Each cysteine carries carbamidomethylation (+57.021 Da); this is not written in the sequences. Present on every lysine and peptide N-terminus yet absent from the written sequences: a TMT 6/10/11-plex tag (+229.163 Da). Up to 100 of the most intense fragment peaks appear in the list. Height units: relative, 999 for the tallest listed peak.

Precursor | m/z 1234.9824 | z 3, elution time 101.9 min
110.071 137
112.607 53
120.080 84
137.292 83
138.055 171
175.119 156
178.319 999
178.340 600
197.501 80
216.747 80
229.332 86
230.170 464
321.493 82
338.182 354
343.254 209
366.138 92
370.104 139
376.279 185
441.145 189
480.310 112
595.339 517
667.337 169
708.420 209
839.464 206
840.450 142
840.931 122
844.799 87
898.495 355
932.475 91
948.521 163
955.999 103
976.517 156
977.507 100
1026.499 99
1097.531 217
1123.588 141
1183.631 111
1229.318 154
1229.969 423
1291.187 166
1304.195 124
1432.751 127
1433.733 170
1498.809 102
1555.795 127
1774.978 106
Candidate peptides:
- LHDLMHFNTLNNIDVIKEAMVESIEYR: almost certain, 99%
Mods: only the fixed ones | Molecular formula: C159[13C]8H266N40[15N]2O48S2 | Intensity explained: 50% | Protein: Cytosolic phospholipase A2 (PLA2G4A, P47712) | Protein's organism: Homo sapiens | Observed mass: 3701.925 Da | Residues whose order the peaks leave open: N8-I13, V15-E18, M20-E22, S23-E25
Annotated peaks: 110.071 = H immonium, 120.080 = F immonium, 175.119 = y1+, 230.170 = cleaved tag, 338.182 = y2+, 343.254 = b1+, 480.310 = b2+, 595.339 = b3+, 667.337 = y5+, 708.420 = b4+, 839.464 = b5+, 840.450 = y12-NH3++, 898.495 = y13++, 948.521 = a6+, 955.999 = y14++, 976.517 = b6+, 1026.499 = y8+, 1097.531 = y9+, 1123.588 = b7+, 1229.318 = precursor-NH3+++, 1432.751 = y22++, 1433.733 = b10-H2O+

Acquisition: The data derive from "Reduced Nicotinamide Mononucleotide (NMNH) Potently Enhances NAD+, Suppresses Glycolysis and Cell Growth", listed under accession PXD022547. The sample material stems from Homo sapiens. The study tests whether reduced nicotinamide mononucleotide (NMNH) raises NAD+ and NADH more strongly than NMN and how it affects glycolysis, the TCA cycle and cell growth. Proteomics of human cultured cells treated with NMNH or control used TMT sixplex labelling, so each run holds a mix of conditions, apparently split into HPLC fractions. Sample conditions: material: cultured cells. For digestion, trypsin was used. How were the spectra acquired? On Orbitrap Fusion Lumos, using HCD.